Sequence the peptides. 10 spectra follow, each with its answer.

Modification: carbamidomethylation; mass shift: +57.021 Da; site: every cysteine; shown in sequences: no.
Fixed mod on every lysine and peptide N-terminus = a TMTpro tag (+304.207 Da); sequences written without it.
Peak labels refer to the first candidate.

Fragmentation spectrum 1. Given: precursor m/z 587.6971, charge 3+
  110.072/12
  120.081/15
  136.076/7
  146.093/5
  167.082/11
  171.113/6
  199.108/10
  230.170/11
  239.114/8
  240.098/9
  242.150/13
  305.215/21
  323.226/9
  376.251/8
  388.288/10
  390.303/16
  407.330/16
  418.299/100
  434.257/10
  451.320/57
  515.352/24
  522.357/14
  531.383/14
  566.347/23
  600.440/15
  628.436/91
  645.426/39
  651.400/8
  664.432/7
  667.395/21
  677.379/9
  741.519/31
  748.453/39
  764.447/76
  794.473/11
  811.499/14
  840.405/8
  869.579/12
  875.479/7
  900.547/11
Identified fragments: 451.320 [y1 +K]; 566.347 [y2 +D]; 667.395 [y3 +T]; 764.447 [y4 +P]; 418.299 [b1 +L]; 515.352 [b2 +P]; 628.436 [b3 +I]; 741.519 [b4 +L]; 869.579 [b5 +Q]; 875.479 [y5-NH3]; 390.303 [a1]; 600.440 [a3]; 171.113 [internal PT-CO]; 199.108 [internal PT]; 242.150 [internal LQ]; 305.215 [intact tag]
Interpretation: LPILQQPTDK (fairly confident)
Elemental formula: C68[13C]14H139N15[15N]4O22 | Calculated mass: 1760.0693 Da | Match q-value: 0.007 | Source protein: Perilipin (LOC103068007, A0A9F2WB72) | Taxon: Python bivittatus

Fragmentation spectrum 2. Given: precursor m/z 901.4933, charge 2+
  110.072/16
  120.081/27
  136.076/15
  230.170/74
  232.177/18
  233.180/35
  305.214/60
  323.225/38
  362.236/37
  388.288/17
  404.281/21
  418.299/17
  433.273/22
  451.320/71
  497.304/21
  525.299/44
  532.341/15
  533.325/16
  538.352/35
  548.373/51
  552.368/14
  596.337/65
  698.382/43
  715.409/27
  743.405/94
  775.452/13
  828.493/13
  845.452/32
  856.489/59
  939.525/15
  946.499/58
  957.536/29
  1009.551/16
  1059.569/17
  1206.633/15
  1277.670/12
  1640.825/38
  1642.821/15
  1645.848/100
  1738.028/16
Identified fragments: 451.320 [y1 +K]; 538.352 [y2 +S]; 698.382 [y3 +C]; 845.452 [y4 +F]; 946.499 [y5 +T]; 362.236 [b1 +G]; 525.299 [b2 +Y]; 596.337 [b3 +A]; 743.405 [b4 +F]; 856.489 [b5 +I]; 957.536 [b6 +T]; 939.525 [b6-H2O]; 497.304 [a2]; 715.409 [a4]; 828.493 [a5]; 120.081 [immonium F]; 136.076 [immonium Y]; 305.214 [intact tag]
Interpretation: GYAFITFCSK (confident)
Elemental formula: C72[13C]14H130N14[15N]4O21S | Calculated mass: 1800.9730 Da | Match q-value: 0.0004 | Source protein: Heterogeneous nuclear ribonucleoprotein R (HNRNPR, A0A9F2WFY3) | Taxon: Python bivittatus

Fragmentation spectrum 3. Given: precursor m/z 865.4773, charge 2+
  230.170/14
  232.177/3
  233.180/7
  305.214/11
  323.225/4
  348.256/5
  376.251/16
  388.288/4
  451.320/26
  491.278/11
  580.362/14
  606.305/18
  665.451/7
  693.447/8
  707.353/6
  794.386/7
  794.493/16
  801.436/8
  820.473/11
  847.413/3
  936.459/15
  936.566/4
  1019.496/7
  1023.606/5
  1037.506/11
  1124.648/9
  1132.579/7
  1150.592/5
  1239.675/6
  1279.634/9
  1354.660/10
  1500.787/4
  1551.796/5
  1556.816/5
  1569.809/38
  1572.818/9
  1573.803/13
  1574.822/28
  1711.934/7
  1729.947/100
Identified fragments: 451.320 [y1 +K]; 580.362 [y2 +E]; 693.447 [y3 +I]; 794.493 [y4 +T]; 936.566 [y6 +AA]; 1023.606 [y7 +S]; 1124.648 [y8 +T]; 1239.675 [y9 +D]; 376.251 [b1 +A]; 491.278 [b2 +D]; 606.305 [b3 +D]; 707.353 [b4 +T]; 794.386 [b5 +S]; 936.459 [b7 +AA]; 1037.506 [b8 +T]; 1150.592 [b9 +I]; 1279.634 [b10 +E]; 847.413 [b6-H2O]; 1019.496 [b8-H2O]; 1132.579 [b9-H2O]; 348.256 [a1]; 1729.947 [prec]; 305.214 [intact tag]
Interpretation: ADDTSAATIEK (confident)
Elemental formula: C61[13C]14H126N14[15N]4O27 | Calculated mass: 1728.9391 Da | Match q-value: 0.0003 | Source protein: WW domain-binding protein 11 (WBP11, A0A9F2N355) | Taxon: Python bivittatus

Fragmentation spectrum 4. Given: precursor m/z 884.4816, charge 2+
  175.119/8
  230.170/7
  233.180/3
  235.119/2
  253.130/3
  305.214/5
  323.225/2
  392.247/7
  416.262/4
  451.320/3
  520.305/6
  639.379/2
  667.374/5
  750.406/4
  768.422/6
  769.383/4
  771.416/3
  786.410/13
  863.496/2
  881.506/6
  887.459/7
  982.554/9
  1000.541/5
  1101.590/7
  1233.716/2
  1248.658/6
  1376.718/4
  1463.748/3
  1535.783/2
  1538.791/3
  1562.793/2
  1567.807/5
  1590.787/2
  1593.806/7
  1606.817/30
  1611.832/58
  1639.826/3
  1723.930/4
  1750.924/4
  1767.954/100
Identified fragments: 175.119 [y1 +R]; 416.262 [y3 +QI]; 786.410 [y7]; 887.459 [y8 +T]; 1000.541 [y9 +I]; 1101.590 [y10 +T]; 1248.658 [y11 +F]; 1376.718 [y12 +Q]; 392.247 [b1 +S]; 520.305 [b2 +Q]; 667.374 [b3 +F]; 768.422 [b4 +T]; 881.506 [b5 +I]; 982.554 [b6 +T]; 769.383 [y7-NH3]; 750.406 [b4-H2O]; 863.496 [b5-H2O]; 1463.748 [b11-NH3]; 639.379 [a3]; 1767.954 [prec]; 305.214 [intact tag]
Interpretation: SQFTITPGSEQIR (confident)
Elemental formula: C71[13C]7H127N19[15N]2O25 | Calculated mass: 1766.9488 Da | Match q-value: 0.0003 | Source protein: Aconitate hydratase, mitochondrial (ACO2, A0A9F2KV47) | Taxon: Python bivittatus

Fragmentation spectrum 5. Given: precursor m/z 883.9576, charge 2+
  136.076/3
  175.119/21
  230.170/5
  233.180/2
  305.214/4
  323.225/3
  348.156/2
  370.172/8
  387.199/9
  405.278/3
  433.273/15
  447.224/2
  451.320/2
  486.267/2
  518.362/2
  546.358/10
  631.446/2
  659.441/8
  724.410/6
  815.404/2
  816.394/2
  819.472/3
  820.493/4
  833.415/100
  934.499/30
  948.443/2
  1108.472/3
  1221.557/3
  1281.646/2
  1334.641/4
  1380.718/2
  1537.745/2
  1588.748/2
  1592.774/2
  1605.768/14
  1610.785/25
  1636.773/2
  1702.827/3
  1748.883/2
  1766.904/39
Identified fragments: 175.119 [y1 +R]; 387.199 [y3 +PD]; 486.267 [y4 +V]; 833.415 [y7 +PSY]; 948.443 [y8 +D]; 1108.472 [y9 +C]; 1221.557 [y10 +I]; 1334.641 [y11 +L]; 433.273 [b1 +Q]; 546.358 [b2 +L]; 659.441 [b3 +I]; 819.472 [b4 +C]; 934.499 [b5 +D]; 1281.646 [b8 +PSY]; 1380.718 [b9 +V]; 370.172 [y3-NH3]; 815.404 [y7-H2O]; 816.394 [y7-NH3]; 405.278 [a1]; 518.362 [a2]; 631.446 [a3]; 1766.904 [prec]; 348.156 [internal PSY]; 447.224 [internal PSYV]; 136.076 [immonium Y]; 305.214 [intact tag]
Interpretation: QLICDPSYVPDR (confident)
Elemental formula: C71[13C]7H124N18[15N]2O24S | Calculated mass: 1765.8994 Da | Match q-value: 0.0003 | Source protein: Rab GDP dissociation inhibitor (GDI1, A0A9F2R8H3) | Taxon: Python bivittatus

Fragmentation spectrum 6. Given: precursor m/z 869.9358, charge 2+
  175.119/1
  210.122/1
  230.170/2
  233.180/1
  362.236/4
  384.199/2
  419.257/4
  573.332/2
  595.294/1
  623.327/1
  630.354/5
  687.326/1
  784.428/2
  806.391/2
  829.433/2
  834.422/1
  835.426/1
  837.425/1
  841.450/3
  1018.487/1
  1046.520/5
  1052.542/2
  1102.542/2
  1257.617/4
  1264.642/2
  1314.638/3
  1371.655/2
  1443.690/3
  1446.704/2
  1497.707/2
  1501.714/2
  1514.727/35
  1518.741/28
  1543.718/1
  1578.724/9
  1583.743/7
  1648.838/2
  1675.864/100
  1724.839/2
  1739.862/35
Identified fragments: 175.119 [y1 +R]; 687.326 [y7]; 362.236 [b1 +G]; 419.257 [b2 +G]; 573.332 [b4 +PG]; 630.354 [b5 +G]; 784.428 [b7 +PG]; 841.450 [b8 +G]; 1052.542 [b11 +PGG]; 623.327 [y7-CH4SO]; 834.422 [y10-CH4SO]; 1102.542 [y14-CH4SO]
Interpretation: GGPGGPGGPGGPGGPM(+15.99)GR (fairly confident)
Elemental formula: C66[13C]7H116N22[15N]2O23S | Calculated mass: 1737.8541 Da | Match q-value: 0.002 | Source protein: RNA-binding protein EWS (EWSR1, A0A9F2WFJ9) | Taxon: Python bivittatus

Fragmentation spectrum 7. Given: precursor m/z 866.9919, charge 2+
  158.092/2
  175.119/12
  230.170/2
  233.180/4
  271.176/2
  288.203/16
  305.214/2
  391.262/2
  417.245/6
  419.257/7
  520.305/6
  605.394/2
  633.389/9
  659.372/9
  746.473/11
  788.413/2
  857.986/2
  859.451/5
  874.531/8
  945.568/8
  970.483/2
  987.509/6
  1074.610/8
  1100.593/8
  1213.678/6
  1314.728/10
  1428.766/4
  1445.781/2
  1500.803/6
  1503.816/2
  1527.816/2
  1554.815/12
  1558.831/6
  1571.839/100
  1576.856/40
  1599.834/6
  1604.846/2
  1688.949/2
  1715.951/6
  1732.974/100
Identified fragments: 175.119 [y1 +R]; 288.203 [y2 +L]; 417.245 [y3 +E]; 659.372 [y5 +LE]; 788.413 [y6 +E]; 859.451 [y7 +A]; 987.509 [y8 +Q]; 1100.593 [y9 +L]; 1213.678 [y10 +L]; 1314.728 [y11 +T]; 419.257 [b1 +N]; 520.305 [b2 +T]; 633.389 [b3 +L]; 746.473 [b4 +L]; 874.531 [b5 +Q]; 945.568 [b6 +A]; 1074.610 [b7 +E]; 1445.781 [b10 +LEE]; 158.092 [y1-NH3]; 271.176 [y2-NH3]; 970.483 [y8-NH3]; 391.262 [a1]; 605.394 [a3]; 857.986 [prec-H2O²⁺]; 1732.974 [prec]; 305.214 [intact tag]
Interpretation: NTLLQAELEELR (confident)
Elemental formula: C69[13C]7H130N18[15N]2O25 | Calculated mass: 1731.9692 Da | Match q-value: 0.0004 | Source protein: Myosin-6 (LOC103065347, A0A9F5JBQ6) | Taxon: Python bivittatus

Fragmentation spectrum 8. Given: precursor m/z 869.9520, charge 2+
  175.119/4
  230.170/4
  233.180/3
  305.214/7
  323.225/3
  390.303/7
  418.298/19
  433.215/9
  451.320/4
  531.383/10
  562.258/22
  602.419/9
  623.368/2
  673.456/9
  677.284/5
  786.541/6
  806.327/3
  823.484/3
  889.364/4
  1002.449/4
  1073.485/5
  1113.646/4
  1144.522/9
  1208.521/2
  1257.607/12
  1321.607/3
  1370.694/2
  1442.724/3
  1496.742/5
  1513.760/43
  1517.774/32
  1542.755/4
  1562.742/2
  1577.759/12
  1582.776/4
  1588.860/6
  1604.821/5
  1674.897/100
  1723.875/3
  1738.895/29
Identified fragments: 175.119 [y1 +R]; 433.215 [y5]; 562.258 [y6 +E]; 677.284 [y7 +D]; 806.327 [y8 +E]; 1208.521 [y12]; 1321.607 [y13 +L]; 418.298 [b1 +L]; 531.383 [b2 +L]; 602.419 [b3 +A]; 673.456 [b4 +A]; 786.541 [b5 +L]; 889.364 [y9-CH4SO]; 1002.449 [y10-CH4SO]; 1073.485 [y11-CH4SO]; 1144.522 [y12-CH4SO]; 1257.607 [y13-CH4SO]; 1113.646 [b8-CH4SO]; 390.303 [a1]; 1738.895 [prec]; 305.214 [intact tag]
Interpretation: LLAALM(+15.99)EDEGGSGR (confident)
Elemental formula: C66[13C]7H124N18[15N]2O26S | Calculated mass: 1737.8892 Da | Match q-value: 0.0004 | Source protein: Talin-1 isoform X1 (TLN1, A0A9F2WIY9) | Taxon: Python bivittatus

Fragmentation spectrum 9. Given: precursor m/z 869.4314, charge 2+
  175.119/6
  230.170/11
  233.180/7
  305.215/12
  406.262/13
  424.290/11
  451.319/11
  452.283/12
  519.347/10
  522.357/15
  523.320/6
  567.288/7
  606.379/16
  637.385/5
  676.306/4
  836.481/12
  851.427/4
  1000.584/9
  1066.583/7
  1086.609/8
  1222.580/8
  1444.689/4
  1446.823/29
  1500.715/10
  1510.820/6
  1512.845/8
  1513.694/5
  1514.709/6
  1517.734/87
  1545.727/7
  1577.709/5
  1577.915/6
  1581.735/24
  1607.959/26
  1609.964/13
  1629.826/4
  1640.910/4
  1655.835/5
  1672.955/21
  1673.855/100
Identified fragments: 175.119 [y1 +R]; 567.288 [y5]; 452.283 [b1 +F]; 523.320 [b2 +A]; 1222.580 [y12-CH4SO]; 1444.689 [b11-H2O]; 1545.727 [b12-H2O]; 424.290 [a1]; 305.215 [intact tag]
Interpretation: FASQQGM(+15.99)TAYGTR (fairly confident)
Elemental formula: C68[13C]7H117N19[15N]2O24S | Calculated mass: 1736.8477 Da | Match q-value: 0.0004 | Source protein: Calponin (CNN1, A0A9F2NI02) | Taxon: Python bivittatus

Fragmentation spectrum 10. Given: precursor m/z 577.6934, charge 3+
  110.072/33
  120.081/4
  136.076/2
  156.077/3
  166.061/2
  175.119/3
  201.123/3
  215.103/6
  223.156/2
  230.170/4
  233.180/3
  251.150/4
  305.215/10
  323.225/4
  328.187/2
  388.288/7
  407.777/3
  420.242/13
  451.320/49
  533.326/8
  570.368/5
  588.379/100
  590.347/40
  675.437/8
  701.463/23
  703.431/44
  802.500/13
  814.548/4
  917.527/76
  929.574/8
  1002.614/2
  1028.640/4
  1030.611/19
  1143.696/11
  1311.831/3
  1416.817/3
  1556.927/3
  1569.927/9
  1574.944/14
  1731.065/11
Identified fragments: 451.320 [y1 +K]; 588.379 [y2 +H]; 701.463 [y3 +L]; 814.548 [y4 +I]; 407.777 [y4²⁺]; 929.574 [y5 +D]; 1028.640 [y6 +V]; 1311.831 [y9 +IGI]; 420.242 [b1 +D]; 533.326 [b2 +I]; 590.347 [b3 +G]; 703.431 [b4 +I]; 802.500 [b5 +V]; 917.527 [b6 +D]; 1030.611 [b7 +I]; 1143.696 [b8 +L]; 570.368 [y2-H2O]; 675.437 [a4]; 1002.614 [a7]; 1731.065 [prec]; 215.103 [internal VD]; 223.156 [internal LH-CO]; 251.150 [internal LH]; 328.187 [internal IVD]; 110.072 [immonium H]; 305.215 [intact tag]
Interpretation: DIGIVDILHK (confident)
Elemental formula: C67[13C]14H137N15[15N]4O21 | Calculated mass: 1730.0588 Da | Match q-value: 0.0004 | Source protein: Armadillo repeat-containing protein 8 (ARMC8, A0A9F3QU76) | Taxon: Python bivittatus

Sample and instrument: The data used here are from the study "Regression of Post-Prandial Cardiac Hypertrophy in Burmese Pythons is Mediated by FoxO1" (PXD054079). The sample was prepared from Python bivittatus. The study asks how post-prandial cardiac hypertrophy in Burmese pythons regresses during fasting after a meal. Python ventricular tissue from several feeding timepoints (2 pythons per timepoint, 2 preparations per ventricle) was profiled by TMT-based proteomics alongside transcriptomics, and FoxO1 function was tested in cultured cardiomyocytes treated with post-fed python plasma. The peptides result from digestion with trypsin. The mass spectrometer used for acquisition was Q Exactive HF-X. Fragments with a clear isotope pattern were recalculated as singly charged ions.